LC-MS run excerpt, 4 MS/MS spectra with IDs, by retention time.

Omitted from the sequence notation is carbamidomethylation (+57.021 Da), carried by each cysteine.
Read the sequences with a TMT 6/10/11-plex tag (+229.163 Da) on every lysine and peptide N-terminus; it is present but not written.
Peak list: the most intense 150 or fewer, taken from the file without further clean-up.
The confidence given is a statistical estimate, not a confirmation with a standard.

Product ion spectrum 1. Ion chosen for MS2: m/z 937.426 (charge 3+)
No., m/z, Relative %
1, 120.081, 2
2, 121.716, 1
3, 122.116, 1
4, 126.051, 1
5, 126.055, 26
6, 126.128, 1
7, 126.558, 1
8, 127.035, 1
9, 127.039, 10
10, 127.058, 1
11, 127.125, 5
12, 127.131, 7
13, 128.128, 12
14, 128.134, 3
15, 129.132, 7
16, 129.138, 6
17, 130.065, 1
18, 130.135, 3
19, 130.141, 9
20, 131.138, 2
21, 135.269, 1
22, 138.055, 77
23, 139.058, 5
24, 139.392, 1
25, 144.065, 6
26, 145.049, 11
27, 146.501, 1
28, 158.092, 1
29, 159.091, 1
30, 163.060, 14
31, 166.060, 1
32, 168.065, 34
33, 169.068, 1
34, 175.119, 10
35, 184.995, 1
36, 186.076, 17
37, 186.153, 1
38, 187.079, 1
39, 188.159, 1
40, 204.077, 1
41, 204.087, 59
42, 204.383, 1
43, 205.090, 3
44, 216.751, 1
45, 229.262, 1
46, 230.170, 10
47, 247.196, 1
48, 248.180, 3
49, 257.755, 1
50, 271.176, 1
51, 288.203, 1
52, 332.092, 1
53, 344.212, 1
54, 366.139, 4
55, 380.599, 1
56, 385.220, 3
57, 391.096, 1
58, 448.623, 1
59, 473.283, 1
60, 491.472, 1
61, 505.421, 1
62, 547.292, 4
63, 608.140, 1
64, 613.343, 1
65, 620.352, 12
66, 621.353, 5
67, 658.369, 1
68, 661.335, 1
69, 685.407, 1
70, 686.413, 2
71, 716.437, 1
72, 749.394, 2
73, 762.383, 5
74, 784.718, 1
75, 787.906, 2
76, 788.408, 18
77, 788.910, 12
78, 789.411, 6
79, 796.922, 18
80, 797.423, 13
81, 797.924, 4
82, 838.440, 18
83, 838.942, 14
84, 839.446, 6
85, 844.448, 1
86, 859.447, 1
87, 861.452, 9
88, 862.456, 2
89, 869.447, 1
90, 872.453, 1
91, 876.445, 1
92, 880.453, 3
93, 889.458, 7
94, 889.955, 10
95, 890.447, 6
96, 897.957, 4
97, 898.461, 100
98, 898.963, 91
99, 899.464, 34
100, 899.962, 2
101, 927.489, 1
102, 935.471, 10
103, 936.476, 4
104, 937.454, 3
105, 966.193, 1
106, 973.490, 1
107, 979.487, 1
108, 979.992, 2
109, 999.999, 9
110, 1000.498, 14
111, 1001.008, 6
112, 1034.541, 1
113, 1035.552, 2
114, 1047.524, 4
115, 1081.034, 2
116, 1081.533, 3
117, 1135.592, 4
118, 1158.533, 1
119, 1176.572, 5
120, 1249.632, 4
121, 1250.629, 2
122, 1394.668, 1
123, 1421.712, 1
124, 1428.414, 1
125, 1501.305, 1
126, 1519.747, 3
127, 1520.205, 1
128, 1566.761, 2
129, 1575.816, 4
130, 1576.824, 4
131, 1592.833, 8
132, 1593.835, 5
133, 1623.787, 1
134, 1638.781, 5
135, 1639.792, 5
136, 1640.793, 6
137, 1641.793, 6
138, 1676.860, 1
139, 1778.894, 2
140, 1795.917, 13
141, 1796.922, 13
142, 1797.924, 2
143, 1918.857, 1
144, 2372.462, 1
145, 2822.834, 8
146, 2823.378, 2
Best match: N[Glycan:HexNAc2Hex5]NTVWEFANIR via the M+1 peak (strong)
What each peak is:
y1+	175.12
y2+	288.20
y4+	473.28
y5+	620.35
y6+	749.39
y7+	935.47
y8+	1034.54
y9+	1135.59
y10+	1249.63
b1+	344.21
b4+	658.37
b5+	844.45
b6+	973.49
y2-NH3+	271.18
y3-NH3+	385.22
HexNAc fragment oxonium	138.06
HexNAc fragment oxonium	144.07
HexNAc-2H2O oxonium	168.07
HexNAc-H2O oxonium	186.08
HexNAc oxonium	204.09
HexHexNAc oxonium	366.14
Y0++	796.92
Y1++	898.46
Y2++	1000.00
Y3++	1081.03
Y0+	1592.83
Y1+	1795.92
F immonium	120.08
W immonium	159.09
tag ion	230.17
tag reporter	126.13
tag reporter	127.13
tag reporter	127.13
tag reporter	128.13
tag reporter	128.13
tag reporter	129.13
tag reporter	129.14
tag reporter	130.14
tag reporter	130.14
tag reporter	131.14
HexNAc fragment oxonium iso1	139.06
HexNAc-2H2O oxonium iso1	169.07
HexNAc-H2O oxonium iso1	187.08
HexNAc oxonium iso1	205.09
y5+ iso1	621.35
Y0++ iso1	797.42
Y0++ iso2	797.92
Y1++ iso1	898.96
Y1++ iso2	899.46
Y1++ iso3	899.96
y7+ iso1	936.48
Y2++ iso1	1000.50
Y2++ iso2	1001.01
y8+ iso1	1035.55
Y3++ iso1	1081.53
y10+ iso1	1250.63
Y0+ iso1	1593.84
Y1+ iso1	1796.92
Y1+ iso2	1797.92

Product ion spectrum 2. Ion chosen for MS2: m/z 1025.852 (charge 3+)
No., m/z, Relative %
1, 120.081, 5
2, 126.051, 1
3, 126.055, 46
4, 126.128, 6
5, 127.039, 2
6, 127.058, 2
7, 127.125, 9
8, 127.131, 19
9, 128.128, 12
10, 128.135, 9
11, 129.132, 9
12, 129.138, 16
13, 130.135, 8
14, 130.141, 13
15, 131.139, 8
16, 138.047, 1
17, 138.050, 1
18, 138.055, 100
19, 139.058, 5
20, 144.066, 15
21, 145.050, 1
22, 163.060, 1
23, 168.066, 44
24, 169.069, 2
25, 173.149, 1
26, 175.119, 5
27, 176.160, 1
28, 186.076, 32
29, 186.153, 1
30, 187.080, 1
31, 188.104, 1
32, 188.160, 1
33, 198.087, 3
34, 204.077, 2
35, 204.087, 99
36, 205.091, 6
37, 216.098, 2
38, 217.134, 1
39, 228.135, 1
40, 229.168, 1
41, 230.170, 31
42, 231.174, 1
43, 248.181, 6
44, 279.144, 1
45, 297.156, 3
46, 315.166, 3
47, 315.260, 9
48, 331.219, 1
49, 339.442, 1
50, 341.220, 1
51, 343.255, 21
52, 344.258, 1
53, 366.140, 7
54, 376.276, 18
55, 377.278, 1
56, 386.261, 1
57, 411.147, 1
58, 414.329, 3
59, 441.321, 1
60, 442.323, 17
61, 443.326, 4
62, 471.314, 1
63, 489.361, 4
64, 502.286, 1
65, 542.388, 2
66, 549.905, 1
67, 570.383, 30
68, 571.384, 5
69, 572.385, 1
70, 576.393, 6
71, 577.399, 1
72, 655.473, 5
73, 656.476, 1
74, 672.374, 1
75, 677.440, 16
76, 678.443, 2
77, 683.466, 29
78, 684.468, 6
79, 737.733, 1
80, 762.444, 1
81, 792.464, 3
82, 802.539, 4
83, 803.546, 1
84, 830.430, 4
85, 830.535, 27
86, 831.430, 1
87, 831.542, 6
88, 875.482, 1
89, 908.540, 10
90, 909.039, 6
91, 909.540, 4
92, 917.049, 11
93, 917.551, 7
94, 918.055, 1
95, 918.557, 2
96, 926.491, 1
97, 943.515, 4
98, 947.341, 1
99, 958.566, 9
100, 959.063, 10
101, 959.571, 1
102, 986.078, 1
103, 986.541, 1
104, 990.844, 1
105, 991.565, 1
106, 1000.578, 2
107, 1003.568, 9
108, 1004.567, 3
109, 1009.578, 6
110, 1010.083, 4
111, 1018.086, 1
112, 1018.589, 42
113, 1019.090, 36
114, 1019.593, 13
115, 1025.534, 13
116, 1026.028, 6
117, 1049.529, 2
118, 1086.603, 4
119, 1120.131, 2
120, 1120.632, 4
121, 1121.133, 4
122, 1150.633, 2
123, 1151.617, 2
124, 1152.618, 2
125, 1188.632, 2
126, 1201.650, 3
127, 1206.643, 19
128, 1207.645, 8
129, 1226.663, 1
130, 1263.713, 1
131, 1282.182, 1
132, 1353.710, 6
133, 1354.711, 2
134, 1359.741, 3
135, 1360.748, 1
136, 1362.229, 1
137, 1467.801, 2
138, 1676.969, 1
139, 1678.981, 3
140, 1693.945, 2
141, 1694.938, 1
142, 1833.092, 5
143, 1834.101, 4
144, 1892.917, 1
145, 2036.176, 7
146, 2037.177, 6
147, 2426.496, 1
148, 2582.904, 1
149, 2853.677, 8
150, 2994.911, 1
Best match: LVQLFPNDTSLK plus an N-glycan near 1241 Da; its composition is open, taking the precursor as the M+1 isotope peak (strong)
What each peak is:
y1+	376.28
y2+	489.36
y3+	576.39
y4+	677.44
y5+	792.46
y7+	1003.57
y8+	1150.63
y9+	1263.71
b1+	343.26
b2+	442.32
b3+	570.38
b4+	683.47
b5+	830.54
y7-NH3+	986.54
a1+	315.26
a2+	414.33
a3+	542.39
a4+	655.47
a5+	802.54
HexNAc fragment oxonium	138.06
HexNAc fragment oxonium	144.07
HexNAc-2H2O oxonium	168.07
HexNAc-H2O oxonium	186.08
HexNAc oxonium	204.09
HexHexNAc oxonium	366.14
Y0++	917.05
Y1++	1018.59
Y2++	1120.13
Y4++	1282.18
Y0+	1833.09
Y1+	2036.18
internal VQ	228.14
internal VQL	341.22
F immonium	120.08
tag ion	230.17
tag reporter	126.13
tag reporter	127.13
tag reporter	127.13
tag reporter	128.13
tag reporter	128.14
tag reporter	129.13
tag reporter	129.14
tag reporter	130.14
tag reporter	130.14
tag reporter	131.14
HexNAc fragment oxonium iso1	139.06
HexNAc-2H2O oxonium iso1	169.07
HexNAc-H2O oxonium iso1	187.08
HexNAc oxonium iso1	205.09
tag ion iso1	231.17
b1+ iso1	344.26
y1+ iso1	377.28
b2+ iso1	443.33
b3+ iso1	571.38
b3+ iso2	572.39
y3+ iso1	577.40
a4+ iso1	656.48
y4+ iso1	678.44
b4+ iso1	684.47
a5+ iso1	803.55
b5+ iso1	831.54
Y0++ iso1	917.55
Y0++ iso2	918.06
Y0++ iso3	918.56
y7+ iso1	1004.57
Y1++ iso1	1019.09
Y1++ iso2	1019.59
Y2++ iso1	1120.63
Y2++ iso2	1121.13
Y0+ iso1	1834.10
Y1+ iso1	2037.18

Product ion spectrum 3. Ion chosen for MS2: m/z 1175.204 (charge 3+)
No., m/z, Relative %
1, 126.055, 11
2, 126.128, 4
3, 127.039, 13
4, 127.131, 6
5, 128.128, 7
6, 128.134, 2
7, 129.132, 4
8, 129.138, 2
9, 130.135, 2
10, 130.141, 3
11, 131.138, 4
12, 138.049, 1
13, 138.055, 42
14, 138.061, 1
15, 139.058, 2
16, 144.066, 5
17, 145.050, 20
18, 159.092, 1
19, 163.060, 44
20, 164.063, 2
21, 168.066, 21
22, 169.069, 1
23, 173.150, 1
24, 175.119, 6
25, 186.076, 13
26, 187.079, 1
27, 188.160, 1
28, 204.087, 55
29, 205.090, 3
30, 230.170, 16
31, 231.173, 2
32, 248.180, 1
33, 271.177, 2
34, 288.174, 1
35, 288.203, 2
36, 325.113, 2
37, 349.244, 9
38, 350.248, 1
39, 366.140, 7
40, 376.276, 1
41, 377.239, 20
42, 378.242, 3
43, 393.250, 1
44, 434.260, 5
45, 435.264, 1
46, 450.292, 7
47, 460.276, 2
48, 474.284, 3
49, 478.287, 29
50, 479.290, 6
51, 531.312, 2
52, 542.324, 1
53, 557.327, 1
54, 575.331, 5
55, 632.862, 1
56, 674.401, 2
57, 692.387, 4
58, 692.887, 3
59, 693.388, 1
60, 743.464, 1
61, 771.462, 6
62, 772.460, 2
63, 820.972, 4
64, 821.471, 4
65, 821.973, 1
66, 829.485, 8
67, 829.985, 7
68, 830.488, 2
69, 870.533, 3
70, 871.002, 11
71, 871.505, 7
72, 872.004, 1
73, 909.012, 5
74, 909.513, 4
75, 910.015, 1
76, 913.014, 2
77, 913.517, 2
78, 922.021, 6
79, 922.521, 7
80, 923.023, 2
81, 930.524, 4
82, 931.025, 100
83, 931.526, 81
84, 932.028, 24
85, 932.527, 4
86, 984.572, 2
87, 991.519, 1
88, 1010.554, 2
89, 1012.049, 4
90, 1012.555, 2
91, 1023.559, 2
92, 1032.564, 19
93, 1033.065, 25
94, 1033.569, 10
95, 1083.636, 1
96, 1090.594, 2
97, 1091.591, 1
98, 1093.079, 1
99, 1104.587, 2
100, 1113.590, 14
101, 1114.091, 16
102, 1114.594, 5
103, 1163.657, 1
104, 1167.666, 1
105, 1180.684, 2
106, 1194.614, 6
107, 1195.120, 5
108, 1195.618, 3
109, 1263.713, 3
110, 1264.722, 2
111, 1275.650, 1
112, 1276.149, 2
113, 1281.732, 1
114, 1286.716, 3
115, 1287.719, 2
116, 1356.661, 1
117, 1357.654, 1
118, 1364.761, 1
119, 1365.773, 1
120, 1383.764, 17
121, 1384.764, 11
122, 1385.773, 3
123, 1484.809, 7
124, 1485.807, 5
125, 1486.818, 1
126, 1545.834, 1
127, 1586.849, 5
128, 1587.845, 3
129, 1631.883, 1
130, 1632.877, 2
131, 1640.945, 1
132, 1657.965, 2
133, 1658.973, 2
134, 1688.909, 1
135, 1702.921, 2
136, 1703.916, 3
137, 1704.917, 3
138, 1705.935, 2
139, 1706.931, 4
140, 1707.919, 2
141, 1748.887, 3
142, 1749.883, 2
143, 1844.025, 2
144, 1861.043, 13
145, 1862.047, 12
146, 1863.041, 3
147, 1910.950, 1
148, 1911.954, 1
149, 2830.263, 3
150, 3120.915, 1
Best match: FTPPVVN[Glycan:HexNAc2Hex9]VTWLR via the M+1 peak (strong)
What each peak is:
y1+	175.12
y2+	288.20
y3+	474.28
y5+	674.40
y10+	1180.68
b1+	377.24
b2+	478.29
b5+	771.46
b6+	870.53
b7+	984.57
y2-NH3+	271.18
y11-H2O+	1263.71
b2-H2O+	460.28
a1+	349.24
a2+	450.29
a5+	743.46
HexNAc fragment oxonium	138.06
HexNAc fragment oxonium	144.07
HexNAc-2H2O oxonium	168.07
HexNAc-H2O oxonium	186.08
HexNAc oxonium	204.09
HexHexNAc oxonium	366.14
Y0++	829.49
Y1++	931.03
Y2++	1032.56
Y3++	1113.59
Y4++	1194.61
Y5++	1275.65
Y0+	1657.97
Y1+	1861.04
internal PPVV	393.25
W immonium	159.09
tag ion	230.17
tag reporter	126.13
tag reporter	127.13
tag reporter	128.13
tag reporter	128.13
tag reporter	129.13
tag reporter	129.14
tag reporter	130.14
tag reporter	130.14
tag reporter	131.14
HexNAc fragment oxonium iso1	139.06
HexNAc-2H2O oxonium iso1	169.07
HexNAc-H2O oxonium iso1	187.08
HexNAc oxonium iso1	205.09
tag ion iso1	231.17
a1+ iso1	350.25
b1+ iso1	378.24
b2+ iso1	479.29
b5+ iso1	772.46
Y0++ iso1	829.99
Y0++ iso2	830.49
Y1++ iso1	931.53
Y1++ iso2	932.03
Y1++ iso3	932.53
Y2++ iso1	1033.07
Y2++ iso2	1033.57
Y3++ iso1	1114.09
Y3++ iso2	1114.59
Y4++ iso1	1195.12
Y4++ iso2	1195.62
y11-H2O+ iso1	1264.72
Y5++ iso1	1276.15
Y0+ iso1	1658.97
Y1+ iso1	1862.05
Y1+ iso2	1863.04

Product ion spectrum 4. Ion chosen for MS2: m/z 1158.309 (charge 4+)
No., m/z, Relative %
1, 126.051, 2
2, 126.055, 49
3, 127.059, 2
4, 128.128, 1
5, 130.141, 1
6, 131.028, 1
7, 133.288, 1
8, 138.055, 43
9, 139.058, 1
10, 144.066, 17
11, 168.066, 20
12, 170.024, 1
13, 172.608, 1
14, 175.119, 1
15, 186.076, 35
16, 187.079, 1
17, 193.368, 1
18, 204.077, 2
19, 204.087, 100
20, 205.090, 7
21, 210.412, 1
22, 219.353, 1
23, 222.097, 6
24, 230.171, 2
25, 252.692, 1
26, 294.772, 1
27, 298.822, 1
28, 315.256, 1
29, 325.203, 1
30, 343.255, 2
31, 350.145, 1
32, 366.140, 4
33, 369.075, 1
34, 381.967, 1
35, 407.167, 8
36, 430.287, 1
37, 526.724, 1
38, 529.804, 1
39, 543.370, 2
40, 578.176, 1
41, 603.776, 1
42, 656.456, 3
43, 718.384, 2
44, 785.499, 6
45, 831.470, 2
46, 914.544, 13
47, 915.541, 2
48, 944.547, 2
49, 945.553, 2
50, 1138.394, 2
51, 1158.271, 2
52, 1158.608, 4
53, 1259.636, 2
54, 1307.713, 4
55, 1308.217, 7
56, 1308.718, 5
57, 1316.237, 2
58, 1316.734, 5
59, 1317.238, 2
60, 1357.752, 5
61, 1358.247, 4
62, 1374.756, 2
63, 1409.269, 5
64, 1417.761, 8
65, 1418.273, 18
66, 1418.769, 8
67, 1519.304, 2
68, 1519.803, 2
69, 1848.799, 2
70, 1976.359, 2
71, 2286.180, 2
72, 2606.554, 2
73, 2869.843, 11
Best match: LSLLEEPGNGTFTVILNQLTSR carrying about 1997 Da of N-glycan of unsettled composition, taking the precursor as the M+2 isotope peak (strong)
What each peak is:
y6+	718.38
y7+	831.47
y8+	944.55
b1+	343.26
b2+	430.29
b3+	543.37
b4+	656.46
b5+	785.50
b6+	914.54
a1+	315.26
HexNAc fragment oxonium	138.06
HexNAc fragment oxonium	144.07
HexNAc-2H2O oxonium	168.07
HexNAc-H2O oxonium	186.08
HexNAc oxonium	204.09
HexHexNAc oxonium	366.14
Y0++	1316.24
Y1++	1417.76
Y2++	1519.30
tag ion	230.17
tag reporter	128.13
tag reporter	130.14
HexNAc fragment oxonium iso1	139.06
HexNAc-H2O oxonium iso1	187.08
HexNAc oxonium iso1	205.09
b6+ iso1	915.54
y8+ iso1	945.55
Y0++ iso1	1316.73
Y0++ iso2	1317.24
Y1++ iso1	1418.27
Y1++ iso2	1418.77
Y2++ iso1	1519.80

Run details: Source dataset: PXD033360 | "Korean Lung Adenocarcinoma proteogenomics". The sample material stems from Homo sapiens. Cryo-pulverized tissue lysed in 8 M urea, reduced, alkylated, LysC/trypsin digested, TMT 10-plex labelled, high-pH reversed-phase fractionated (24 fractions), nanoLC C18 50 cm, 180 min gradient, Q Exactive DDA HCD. Recorded for this sample: material: lung tissue; clinical group: never-smoker lung adenocarcinoma without EGFR or ALK alteration; extract: tryptic peptides, high-pH reversed-phase fraction, global proteome; fraction: 18. The digestion used trypsin. Acquisition details: instrument Q Exactive, fragmentation HCD.